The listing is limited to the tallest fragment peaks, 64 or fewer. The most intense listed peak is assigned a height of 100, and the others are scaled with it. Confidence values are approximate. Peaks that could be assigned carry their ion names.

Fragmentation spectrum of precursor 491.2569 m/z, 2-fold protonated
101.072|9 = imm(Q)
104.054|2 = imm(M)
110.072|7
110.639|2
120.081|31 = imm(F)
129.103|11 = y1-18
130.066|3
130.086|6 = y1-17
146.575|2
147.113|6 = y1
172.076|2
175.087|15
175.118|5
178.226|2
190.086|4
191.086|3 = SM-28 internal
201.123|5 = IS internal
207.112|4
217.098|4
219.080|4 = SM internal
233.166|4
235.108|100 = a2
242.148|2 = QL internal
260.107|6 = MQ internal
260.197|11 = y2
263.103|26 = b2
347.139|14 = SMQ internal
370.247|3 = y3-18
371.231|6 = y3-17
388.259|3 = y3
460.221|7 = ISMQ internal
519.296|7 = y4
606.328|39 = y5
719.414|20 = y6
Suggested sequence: DFISMQLK (firm, 99%)
Mass error: -0.9 ppm
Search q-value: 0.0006
Source protein: Uncharacterized HTH-type transcriptional regulator YuxN (yuxN, P40950)
Stretches of unproven order: D1-F2

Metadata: The material is from Bacillus subtilis subsp. subtilis str. 168. Conditions of this sample: strain: 168. The sample was digested using trypsin. The mass spectrometer was Q Exactive.